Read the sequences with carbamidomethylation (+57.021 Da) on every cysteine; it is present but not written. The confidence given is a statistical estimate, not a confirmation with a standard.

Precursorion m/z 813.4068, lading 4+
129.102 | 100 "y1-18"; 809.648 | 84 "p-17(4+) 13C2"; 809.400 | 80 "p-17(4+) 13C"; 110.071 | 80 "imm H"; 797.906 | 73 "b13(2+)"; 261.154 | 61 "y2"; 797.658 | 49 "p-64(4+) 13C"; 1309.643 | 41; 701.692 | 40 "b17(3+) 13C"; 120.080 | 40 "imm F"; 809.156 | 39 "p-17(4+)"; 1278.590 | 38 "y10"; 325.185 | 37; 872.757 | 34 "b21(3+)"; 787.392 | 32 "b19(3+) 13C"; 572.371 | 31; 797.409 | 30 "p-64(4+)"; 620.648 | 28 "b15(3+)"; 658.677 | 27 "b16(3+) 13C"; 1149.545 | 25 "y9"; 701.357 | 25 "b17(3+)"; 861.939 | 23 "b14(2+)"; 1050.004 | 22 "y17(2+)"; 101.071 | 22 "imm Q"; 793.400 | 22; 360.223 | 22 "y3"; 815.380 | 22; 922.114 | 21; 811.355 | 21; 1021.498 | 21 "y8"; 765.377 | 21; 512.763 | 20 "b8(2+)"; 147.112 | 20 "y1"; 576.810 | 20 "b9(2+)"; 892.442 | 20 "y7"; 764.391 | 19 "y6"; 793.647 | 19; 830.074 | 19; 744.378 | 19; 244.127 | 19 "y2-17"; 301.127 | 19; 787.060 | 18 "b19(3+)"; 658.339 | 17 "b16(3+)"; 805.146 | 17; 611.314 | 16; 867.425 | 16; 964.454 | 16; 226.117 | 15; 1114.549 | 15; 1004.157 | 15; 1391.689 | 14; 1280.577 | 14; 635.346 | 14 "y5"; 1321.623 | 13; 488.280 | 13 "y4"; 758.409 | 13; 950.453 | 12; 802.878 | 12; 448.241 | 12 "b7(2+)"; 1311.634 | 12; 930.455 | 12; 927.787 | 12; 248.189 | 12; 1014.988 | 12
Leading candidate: KLM(+15.99)QLQHEKAELEQHLEQEQEFQVNK
Estimated confidence: 99%
Mods: oxidation on M3; Formula: C140H224N40O47S; Theoretical neutral mass: 3249.6088 Da; Precursor error: -3.3 ppm; Intensity explained: 69%; Backbone bonds with an ion: 16 of 25

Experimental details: Species sampled: Homo sapiens. Experimental condition: extract: whole proteome; method: triplex SILAC (light/medium/heavy), basic reversed-phase fractionation, Q Exactive; silac mix: light lenalidomide 1 uM, medium lenalidomide 10 uM, heavy DMSO; fraction: 23. Protein cleavage by trypsin. Fragmentation | HCD.